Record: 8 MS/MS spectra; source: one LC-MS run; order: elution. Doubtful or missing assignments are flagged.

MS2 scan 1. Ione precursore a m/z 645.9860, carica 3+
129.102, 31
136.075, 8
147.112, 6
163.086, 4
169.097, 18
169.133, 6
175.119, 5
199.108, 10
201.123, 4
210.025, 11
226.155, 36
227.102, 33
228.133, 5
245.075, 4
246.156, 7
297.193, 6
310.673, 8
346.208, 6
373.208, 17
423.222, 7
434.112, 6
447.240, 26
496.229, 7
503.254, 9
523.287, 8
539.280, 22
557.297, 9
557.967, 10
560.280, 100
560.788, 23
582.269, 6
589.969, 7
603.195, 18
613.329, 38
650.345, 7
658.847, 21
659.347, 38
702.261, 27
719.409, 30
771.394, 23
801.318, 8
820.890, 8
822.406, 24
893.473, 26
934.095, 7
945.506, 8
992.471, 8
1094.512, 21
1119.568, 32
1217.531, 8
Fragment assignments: no ion series assigned
Match: unidentified

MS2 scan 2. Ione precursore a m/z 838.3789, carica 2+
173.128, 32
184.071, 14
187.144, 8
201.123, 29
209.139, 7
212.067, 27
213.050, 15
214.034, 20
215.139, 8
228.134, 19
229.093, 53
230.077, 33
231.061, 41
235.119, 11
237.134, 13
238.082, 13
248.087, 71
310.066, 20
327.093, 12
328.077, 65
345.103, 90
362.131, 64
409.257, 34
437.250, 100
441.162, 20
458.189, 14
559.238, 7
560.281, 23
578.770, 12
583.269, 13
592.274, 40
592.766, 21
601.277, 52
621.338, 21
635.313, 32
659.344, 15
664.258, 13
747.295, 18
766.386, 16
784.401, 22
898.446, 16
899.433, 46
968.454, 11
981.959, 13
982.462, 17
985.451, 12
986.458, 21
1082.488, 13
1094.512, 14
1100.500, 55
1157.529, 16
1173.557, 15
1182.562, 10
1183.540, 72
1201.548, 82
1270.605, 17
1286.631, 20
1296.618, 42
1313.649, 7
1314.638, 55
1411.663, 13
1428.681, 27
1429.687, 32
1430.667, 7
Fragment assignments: no ion series assigned
Match: no reliable match

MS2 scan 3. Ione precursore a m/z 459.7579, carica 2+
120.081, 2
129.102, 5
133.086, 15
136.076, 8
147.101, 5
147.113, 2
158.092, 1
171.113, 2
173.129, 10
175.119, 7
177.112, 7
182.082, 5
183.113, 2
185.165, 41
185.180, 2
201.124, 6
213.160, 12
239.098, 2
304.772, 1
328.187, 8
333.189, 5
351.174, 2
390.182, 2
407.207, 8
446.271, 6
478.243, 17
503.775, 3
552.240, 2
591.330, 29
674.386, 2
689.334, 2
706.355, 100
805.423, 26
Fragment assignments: Imm-F 120.081 | y1-H2O+ 129.102 | y1+ 147.113 | a2+ 185.165 | b2+ 213.160 | y2+ 333.189 | y5-NH3+ 689.334 | y5+ 706.355 | y6+ 805.423
Match: IVFPEWK
Probability: 40%

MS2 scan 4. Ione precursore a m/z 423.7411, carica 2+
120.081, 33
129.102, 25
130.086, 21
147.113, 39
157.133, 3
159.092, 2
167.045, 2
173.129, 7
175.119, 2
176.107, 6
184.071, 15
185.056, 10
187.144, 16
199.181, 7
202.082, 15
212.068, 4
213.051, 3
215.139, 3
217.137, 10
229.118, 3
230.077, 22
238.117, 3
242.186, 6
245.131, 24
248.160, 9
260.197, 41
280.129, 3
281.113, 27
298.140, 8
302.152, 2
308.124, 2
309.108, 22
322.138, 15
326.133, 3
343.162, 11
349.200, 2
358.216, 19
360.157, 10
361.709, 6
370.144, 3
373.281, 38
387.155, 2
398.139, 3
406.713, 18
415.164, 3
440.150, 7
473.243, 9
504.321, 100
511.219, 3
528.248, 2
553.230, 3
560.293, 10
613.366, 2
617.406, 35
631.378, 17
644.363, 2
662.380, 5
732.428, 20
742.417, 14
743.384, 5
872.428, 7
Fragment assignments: y1-H2O+ 129.102 | y1-NH3+ 130.086 | y1+ 147.113 | a2+ 202.082 | b2-H2O+ 212.068 | b2-NH3+ 213.051 | internal-IM-CO 217.137 | internal-DI 229.118 | b2+ 230.077 | y2-H2O+ 242.186 | internal-IM 245.131 | y2+ 260.197 | b3-NH3+ 326.133 | b3+ 343.162 | internal-IML 358.216 | internal-DIM 360.157 | y3+ 373.281 | internal-DIML 473.243 | y4+ 504.321 | y5+ 617.406 | y6+ 732.428
Match: NDIMLIK
Probability: 95%

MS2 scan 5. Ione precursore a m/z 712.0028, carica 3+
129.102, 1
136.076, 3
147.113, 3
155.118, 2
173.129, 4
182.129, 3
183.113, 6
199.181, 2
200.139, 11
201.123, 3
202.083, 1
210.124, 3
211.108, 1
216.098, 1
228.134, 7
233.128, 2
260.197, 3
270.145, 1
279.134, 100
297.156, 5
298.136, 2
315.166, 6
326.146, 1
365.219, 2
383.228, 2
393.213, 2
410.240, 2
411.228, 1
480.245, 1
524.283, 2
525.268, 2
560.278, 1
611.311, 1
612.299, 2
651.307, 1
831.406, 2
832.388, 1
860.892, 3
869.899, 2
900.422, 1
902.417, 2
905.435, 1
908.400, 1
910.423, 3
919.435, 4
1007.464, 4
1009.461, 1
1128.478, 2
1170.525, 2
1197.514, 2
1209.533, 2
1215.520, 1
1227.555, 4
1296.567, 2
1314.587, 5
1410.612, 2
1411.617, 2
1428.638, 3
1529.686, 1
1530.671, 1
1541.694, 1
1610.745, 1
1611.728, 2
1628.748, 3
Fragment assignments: no ion series assigned
Match: none found

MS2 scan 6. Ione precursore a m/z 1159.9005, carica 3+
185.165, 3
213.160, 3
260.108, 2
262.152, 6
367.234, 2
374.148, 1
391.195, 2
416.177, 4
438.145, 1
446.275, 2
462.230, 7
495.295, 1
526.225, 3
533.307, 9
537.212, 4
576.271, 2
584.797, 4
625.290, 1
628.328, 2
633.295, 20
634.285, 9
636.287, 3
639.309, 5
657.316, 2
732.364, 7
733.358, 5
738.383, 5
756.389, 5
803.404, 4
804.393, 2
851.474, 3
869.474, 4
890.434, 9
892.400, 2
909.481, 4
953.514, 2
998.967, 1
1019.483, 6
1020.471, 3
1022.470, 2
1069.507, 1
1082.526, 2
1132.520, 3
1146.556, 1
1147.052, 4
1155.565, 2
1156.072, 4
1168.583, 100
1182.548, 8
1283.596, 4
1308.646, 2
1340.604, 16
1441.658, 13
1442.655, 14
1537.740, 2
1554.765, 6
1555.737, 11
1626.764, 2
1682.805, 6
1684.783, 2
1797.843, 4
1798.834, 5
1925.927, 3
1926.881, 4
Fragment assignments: no ion series assigned
Match: no reliable match

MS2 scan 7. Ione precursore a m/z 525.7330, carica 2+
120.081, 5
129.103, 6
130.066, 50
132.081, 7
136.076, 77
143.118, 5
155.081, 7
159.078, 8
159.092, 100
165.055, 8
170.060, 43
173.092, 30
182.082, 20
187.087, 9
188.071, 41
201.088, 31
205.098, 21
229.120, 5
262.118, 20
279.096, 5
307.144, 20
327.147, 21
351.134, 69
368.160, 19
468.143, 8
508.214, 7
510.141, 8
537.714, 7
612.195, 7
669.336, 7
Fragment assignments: no ion series assigned
Match: no reliable match

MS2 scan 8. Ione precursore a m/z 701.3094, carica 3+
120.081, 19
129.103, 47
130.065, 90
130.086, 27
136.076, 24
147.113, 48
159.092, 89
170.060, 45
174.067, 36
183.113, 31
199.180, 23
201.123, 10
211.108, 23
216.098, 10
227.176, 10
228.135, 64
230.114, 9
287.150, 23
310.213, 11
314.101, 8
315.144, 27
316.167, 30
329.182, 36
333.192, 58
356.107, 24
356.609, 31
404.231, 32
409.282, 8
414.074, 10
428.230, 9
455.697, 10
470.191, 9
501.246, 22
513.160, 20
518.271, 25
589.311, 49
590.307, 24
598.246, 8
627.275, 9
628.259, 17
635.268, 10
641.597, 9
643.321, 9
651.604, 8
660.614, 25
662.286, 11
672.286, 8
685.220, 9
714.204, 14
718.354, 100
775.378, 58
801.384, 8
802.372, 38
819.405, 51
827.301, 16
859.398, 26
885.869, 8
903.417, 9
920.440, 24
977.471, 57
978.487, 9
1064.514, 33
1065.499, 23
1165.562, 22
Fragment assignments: no ion series assigned
Match: no reliable match

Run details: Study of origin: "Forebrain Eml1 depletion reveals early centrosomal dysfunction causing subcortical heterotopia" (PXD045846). The biological source of the sample is Mus musculus. Digestion protease: trypsin. The instrument was Q Exactive, and the fragmentation method was HCD.